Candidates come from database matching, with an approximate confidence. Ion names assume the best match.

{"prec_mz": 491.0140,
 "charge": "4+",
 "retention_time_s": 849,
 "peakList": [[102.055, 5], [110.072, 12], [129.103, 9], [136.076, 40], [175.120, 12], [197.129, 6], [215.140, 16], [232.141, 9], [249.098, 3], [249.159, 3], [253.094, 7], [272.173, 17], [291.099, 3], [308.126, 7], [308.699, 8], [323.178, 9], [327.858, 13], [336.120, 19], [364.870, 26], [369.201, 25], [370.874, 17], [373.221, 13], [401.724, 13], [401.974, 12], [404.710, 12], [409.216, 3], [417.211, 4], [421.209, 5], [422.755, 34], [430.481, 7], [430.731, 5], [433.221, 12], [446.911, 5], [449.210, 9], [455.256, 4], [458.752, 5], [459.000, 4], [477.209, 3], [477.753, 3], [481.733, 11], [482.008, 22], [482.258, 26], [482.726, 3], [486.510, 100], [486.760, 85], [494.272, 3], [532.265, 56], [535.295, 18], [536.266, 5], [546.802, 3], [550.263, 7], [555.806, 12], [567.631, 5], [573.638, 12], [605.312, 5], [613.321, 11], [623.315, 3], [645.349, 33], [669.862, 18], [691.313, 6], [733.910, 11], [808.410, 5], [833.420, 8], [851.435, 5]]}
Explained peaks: 175.120 -> y1, 308.699 -> y5^2, 373.221 -> y6^2, 422.755 -> y7^2, 327.858 -> y8^3, 555.806 -> y9^2, 370.874 -> y9^3, 613.321 -> y10^2, 409.216 -> y10^3, 669.862 -> y11^2, 446.911 -> y11^3, 733.910 -> y12^2, 535.295 -> y13^3, 401.724 -> y13^4, 573.638 -> y14^3, 430.481 -> y14^4, 458.752 -> y15^4, 623.315 -> b5, 851.435 -> b7, 546.802 -> y9-18^2, 477.209 -> b4-18, 605.312 -> b5-18, 833.420 -> b7-18, 417.211 -> b7-18^2, 481.733 -> b8-18^2, 550.263 -> b9-18^2, 102.055 -> a1, 215.140 -> a2, 486.510 -> p-18^4, 486.760 -> p-17^4, 253.094 -> internal-DH, 494.272 -> internal-LDHK, 110.072 -> Imm-H, 401.974 -> y13^4 iso1, 430.731 -> y14^4 iso1, 459.000 -> y15^4 iso1
Suggested sequence: ELDHKLDEHVELATRR
Match confidence: 0.99
Lower-ranked matches: nothing close
Modified residues: none; Monoisotopic mass: 1960.0126 Da; Precursor mass error: +7.3 ppm; Bond coverage: 12 of 15; From protein: Phosphoenolpyruvate synthase (DVU_1833, Q72B07); Location: 715-730

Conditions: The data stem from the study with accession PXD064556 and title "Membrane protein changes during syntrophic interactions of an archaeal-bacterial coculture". Species in the dataset: Nitratidesulfovibrio vulgaris str. Hildenborough and Methanococcus maripaludis S2. Conditions of this sample: material: whole cells; medium: CCMA medium, anaerobic, 37 °C; time: stationary phase. The sample was digested using trypsin. Which instrument and fragmentation? Orbitrap Exploris 480 and HCD.